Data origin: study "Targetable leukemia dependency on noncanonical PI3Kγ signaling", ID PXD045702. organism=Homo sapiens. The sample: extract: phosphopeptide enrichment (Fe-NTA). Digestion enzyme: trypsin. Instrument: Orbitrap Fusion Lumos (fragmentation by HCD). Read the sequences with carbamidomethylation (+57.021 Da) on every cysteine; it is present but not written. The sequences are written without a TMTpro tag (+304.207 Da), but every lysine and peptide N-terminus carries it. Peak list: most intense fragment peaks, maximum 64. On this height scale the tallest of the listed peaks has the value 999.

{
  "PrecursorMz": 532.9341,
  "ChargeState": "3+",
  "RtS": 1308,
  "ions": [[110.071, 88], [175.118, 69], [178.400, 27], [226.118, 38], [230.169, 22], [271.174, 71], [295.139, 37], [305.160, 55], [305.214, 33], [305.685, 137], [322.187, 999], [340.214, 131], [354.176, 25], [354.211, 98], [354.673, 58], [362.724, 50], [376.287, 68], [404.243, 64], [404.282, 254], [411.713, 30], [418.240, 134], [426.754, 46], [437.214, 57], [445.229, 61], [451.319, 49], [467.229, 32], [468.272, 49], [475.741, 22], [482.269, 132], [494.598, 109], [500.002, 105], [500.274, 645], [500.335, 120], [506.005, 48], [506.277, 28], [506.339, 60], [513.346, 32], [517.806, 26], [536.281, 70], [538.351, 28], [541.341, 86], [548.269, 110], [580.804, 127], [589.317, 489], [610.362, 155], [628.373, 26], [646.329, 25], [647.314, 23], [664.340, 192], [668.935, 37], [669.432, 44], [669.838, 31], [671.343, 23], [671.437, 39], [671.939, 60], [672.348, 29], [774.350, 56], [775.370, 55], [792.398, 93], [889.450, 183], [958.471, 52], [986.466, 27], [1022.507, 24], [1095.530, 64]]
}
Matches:
  VHS[Phospho]PQQVDFR [confident, 99%]
Calculated monoisotopic mass: 1595.7782 Da; Error: +1.4 ppm; Intensity explained: 75%; Protein match: Myosin light chain kinase, smooth muscle (MYLK, Q15746); Species: Homo sapiens; Observed mass: 1595.780 Da; Stretches of unproven order: none
Identified fragments: y1+ (175.118), y2+ (322.187), y3+ (437.214), y4+ (536.281), y5+ (664.340), y6+ (792.398), y7+ (889.450), y7++ (445.229), b1+ (404.282), b2+ (541.341), b2++ (271.174), b3++ (354.673), b5++ (467.229), y2-NH3+ (305.160), y5-H2O+ (646.329), y5-NH3+ (647.314), y6-NH3+ (775.370), y8-H3PO4+ (958.471), y9-H3PO4+ (1095.530), y9-H3PO4++ (548.269), b3-H3PO4+ (610.362), b3-H3PO4++ (305.685), b4-H3PO4++ (354.211), b5-H3PO4++ (418.240), b6-H3PO4++ (482.269), b8-H3PO4++ (589.317), a1+ (376.287), a2+ (513.346), p-H3PO4+++ (500.274), int(PQ) (226.118), int(PQQ) (354.176), immonium H (110.071), whole tag (305.214)